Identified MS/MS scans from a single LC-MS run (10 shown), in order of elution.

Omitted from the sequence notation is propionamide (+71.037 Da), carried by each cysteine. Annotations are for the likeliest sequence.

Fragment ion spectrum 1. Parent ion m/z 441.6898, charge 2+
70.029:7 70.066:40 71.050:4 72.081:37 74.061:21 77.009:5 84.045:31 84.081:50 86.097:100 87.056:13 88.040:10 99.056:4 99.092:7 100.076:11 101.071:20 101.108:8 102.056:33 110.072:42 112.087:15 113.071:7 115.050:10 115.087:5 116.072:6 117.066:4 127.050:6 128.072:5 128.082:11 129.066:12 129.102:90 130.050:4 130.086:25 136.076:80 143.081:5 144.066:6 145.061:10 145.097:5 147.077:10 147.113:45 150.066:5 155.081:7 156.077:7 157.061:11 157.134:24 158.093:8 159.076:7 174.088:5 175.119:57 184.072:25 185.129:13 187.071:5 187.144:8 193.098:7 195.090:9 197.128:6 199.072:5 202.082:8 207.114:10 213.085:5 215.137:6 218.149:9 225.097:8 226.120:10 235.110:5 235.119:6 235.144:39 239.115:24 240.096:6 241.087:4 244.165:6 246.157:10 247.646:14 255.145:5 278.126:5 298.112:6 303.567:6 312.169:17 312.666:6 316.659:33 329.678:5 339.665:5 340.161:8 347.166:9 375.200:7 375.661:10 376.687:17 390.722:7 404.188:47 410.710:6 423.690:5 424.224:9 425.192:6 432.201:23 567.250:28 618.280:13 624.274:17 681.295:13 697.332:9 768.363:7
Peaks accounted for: 175.119 is y1 | 347.166 is y3 | 404.188 is y4 | 567.250 is y5 | 624.274 is y6 | 681.295 is y7 | 115.050 is b2 | 202.082 is b3 | 158.093 is y1-NH3 | 375.661 is y8-H2O 2+ | 184.072 is b3-H2O | 298.112 is b5-H2O | 87.056 is a2 | 174.088 is a3 | 88.040 is Imm-D | 112.087 is Imm-R-NH3 | 136.076 is Imm-Y
Proposed peptide: GGSGGYGGDR [almost certain]
Modifications: none | Share of listed intensity explained: 24% | Residues the ladder does not order: G8-D9

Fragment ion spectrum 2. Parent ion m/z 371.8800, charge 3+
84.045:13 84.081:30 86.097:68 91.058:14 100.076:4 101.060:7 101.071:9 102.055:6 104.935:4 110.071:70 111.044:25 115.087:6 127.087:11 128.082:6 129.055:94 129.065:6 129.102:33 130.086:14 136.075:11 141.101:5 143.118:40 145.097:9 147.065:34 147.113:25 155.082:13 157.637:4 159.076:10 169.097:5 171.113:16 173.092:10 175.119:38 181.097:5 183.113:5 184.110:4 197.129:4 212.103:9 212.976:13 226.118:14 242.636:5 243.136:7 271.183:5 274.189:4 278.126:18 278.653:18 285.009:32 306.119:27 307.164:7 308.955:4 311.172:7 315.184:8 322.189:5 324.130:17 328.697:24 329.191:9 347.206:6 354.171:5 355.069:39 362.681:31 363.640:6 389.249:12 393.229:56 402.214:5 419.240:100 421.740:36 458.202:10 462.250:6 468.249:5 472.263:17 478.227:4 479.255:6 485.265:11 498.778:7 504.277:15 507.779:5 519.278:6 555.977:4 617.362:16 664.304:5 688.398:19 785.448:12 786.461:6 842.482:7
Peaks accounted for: 147.113 is y1 | 389.249 is y3 | 504.277 is y4 | 617.362 is y5 | 688.398 is y6 | 785.448 is y7 | 393.229 is y7 2+ | 421.740 is y8 2+ | 472.263 is y9 2+ | 507.779 is y10 2+ | 171.113 is b2 | 129.102 is y1-H2O | 130.086 is y1-NH3 | 498.778 is y10-H2O 2+ | 311.172 is b4-H2O | 143.118 is a2 | 226.118 is int. GPA | 84.081 is Imm-K-NH3 | 86.097 is Imm-L/I
Proposed peptide: VATGPALDNKK [almost certain]
Modifications: none | Share of listed intensity explained: 33% | Residues the ladder does not order: N9-K10

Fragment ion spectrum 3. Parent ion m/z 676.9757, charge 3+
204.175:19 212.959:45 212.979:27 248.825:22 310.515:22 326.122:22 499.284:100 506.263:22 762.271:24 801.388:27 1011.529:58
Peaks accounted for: 499.284 is y5 | 801.388 is y7 | 1011.529 is y9 | 506.263 is y9 2+ | 762.271 is b6
Proposed peptide: NQDM[Oxidation]EQQQPICQPPASK [highly likely]
Modifications: oxidation on M4 | Share of listed intensity explained: 60% | Residues the ladder does not order: N1-Q6, P9-I10, C11-Q12, P13-K17

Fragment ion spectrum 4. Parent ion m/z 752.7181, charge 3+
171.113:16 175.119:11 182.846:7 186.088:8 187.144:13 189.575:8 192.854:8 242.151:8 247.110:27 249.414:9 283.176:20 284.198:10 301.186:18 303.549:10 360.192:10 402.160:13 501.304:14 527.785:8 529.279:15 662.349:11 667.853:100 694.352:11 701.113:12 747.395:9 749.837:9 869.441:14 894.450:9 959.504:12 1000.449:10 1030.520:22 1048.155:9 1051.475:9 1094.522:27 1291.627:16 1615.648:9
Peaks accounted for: 301.186 is y3 | 501.304 is y5 | 747.395 is y7 | 894.450 is y8 | 1094.522 is y10 | 694.352 is y13 2+ | 171.113 is b2 | 284.198 is b3 | 869.441 is b9 | 283.176 is y3-H2O | 242.151 is y5-H2O 2+ | 1030.520 is y10-CH4SO | 662.349 is y13-CH4SO 2+
Proposed peptide: VALSGQQQGPPVAEM[Oxidation]M[Oxidation]VSLGPK [highly likely]
Modifications: oxidation on M15 and oxidation on M16 | Share of listed intensity explained: 36% | Residues the ladder does not order: V1-A2, S4-G9, P10-V12, A13-E14, M16-V17, S18-L19, G20-K22

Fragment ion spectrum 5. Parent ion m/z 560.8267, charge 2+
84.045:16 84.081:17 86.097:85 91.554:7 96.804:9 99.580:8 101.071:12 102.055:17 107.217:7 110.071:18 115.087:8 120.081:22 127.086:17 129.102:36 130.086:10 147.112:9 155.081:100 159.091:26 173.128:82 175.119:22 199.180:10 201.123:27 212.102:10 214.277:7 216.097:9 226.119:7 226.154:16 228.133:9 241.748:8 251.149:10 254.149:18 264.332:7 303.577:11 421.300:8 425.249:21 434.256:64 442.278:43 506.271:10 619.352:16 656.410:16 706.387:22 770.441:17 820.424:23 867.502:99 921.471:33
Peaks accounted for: 175.119 is y1 | 442.278 is y4 | 656.410 is y6 | 867.502 is y8 | 434.256 is y8 2+ | 155.081 is b2 | 254.149 is b3 | 425.249 is y4-NH3 | 127.086 is a2 | 226.154 is a3 | 212.102 is int. PN | 216.097 is int. NT | 86.097 is Imm-L/I
Proposed peptide: GPVPNTLPGLR [almost certain]
Modifications: none | Share of listed intensity explained: 50% | Residues the ladder does not order: G1-P2, P4-N5, T6-L7, P8-L10

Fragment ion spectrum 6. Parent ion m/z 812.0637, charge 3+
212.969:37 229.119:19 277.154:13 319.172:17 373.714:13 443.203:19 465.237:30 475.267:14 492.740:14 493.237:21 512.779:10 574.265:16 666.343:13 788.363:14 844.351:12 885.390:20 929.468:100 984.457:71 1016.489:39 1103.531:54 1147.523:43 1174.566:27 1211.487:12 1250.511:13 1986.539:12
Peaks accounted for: 319.172 is y3 | 929.468 is y9 | 465.237 is y9 2+ | 1016.489 is y10 | 1103.531 is y11 | 1174.566 is y12 | 885.390 is b9 | 984.457 is b10 | 1147.523 is b11 | 229.119 is int. EV | 277.154 is int. YL
Proposed peptide: TPEEGAQTAVYLASSPEVEGVSGR [highly likely]
Modifications: none | Share of listed intensity explained: 66% | Residues the ladder does not order: T1-A9, P16-V21, S22-R24

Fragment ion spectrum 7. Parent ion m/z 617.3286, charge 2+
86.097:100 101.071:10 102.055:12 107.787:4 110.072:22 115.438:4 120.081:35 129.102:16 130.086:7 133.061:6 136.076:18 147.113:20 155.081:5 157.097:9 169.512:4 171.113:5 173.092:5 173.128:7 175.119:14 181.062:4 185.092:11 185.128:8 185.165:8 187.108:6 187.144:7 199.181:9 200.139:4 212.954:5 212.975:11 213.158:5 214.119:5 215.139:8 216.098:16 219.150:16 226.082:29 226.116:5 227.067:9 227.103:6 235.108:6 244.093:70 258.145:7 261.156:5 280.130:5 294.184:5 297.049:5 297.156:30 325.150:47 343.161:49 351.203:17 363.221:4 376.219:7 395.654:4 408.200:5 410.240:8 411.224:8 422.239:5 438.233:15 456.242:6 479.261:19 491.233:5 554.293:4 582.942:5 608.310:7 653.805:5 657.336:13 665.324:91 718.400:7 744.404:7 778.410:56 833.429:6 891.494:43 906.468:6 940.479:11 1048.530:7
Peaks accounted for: 147.113 is y1 | 294.184 is y2 | 351.203 is y3 | 422.239 is y4 | 479.261 is y5 | 608.310 is y6 | 665.324 is y7 | 778.410 is y8 | 891.494 is y9 | 244.093 is b2 | 343.161 is b3 | 456.242 is b4 | 940.479 is b10 | 129.102 is y1-H2O | 130.086 is y1-NH3 | 226.082 is b2-H2O | 227.067 is b2-NH3 | 325.150 is b3-H2O | 438.233 is b4-H2O | 102.055 is a1 | 216.098 is a2 | 171.113 is int. IG | 185.165 is int. VL-CO | 213.158 is int. VL | 214.119 is int. NV | 86.097 is Imm-L/I | 120.081 is Imm-F
Proposed peptide: ENVLIGEGAGFK [almost certain]
Modifications: none | Share of listed intensity explained: 66% | Residues the ladder does not order: E1-N2

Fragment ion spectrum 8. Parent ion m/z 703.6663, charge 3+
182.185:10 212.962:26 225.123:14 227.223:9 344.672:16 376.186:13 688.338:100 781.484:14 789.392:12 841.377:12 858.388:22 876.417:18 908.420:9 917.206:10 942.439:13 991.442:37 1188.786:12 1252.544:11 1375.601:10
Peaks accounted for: 688.338 is y6 | 344.672 is y6 2+ | 789.392 is y7 | 876.417 is y8 | 991.442 is y9 | 858.388 is b8 | 225.123 is b2-H2O | 841.377 is b8-NH3 | 376.186 is int. FLD
Proposed peptide: [Acetyl]-SLNNSSNVFLDSTPSNTNR [highly likely]
Modifications: acetylation on the N-terminus | Share of listed intensity explained: 66% | Residues the ladder does not order: S1-V8, F9-L10, P14-R19

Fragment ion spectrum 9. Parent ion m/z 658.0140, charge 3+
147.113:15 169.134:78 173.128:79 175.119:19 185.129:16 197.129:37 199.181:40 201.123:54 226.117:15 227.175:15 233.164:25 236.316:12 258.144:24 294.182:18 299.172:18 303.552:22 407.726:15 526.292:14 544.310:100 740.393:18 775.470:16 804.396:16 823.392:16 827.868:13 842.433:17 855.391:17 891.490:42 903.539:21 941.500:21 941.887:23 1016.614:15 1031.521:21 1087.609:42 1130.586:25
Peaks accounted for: 147.113 is y1 | 294.182 is y2 | 804.396 is y6 | 1031.521 is y8 | 1130.586 is y9 | 201.123 is b2 | 258.144 is b3 | 740.393 is y6-CH4SO | 173.128 is a2 | 299.172 is int. GLQ
Proposed peptide: SLGLQM[Oxidation]PVVVQSM[Oxidation]YIFK [highly likely]
Modifications: oxidation on M6 and oxidation on M13 | Share of listed intensity explained: 31% | Residues the ladder does not order: S1-L2, L4-V8, V10-Q11, S12-I15

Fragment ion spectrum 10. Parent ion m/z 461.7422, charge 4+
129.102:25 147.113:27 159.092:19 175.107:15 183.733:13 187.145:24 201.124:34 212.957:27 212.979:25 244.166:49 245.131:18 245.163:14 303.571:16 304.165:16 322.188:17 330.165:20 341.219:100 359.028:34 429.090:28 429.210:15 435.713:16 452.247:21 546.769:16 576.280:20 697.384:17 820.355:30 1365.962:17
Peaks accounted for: 147.113 is y1 | 244.166 is y2 | 341.219 is y3 | 697.384 is y6 | 429.210 is b4 | 576.280 is b5 | 820.355 is b7 | 129.102 is y1-H2O | 452.247 is y4-NH3 | 245.131 is int. PF | 330.165 is int. DLT
Proposed peptide: SPPFFEDLTLDLQPPK [highly likely]
Modifications: none | Share of listed intensity explained: 51% | Residues the ladder does not order: S1-F4, E6-D7, L8-L10, D11-Q13

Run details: Sample: Bos taurus. Sample conditions: strain: German Holstein; material: kidney cortex and medulla; medium: total mixed ration, 15% crude protein. Protein digestion was performed with trypsin. MS/MS acquired on Q Exactive HF.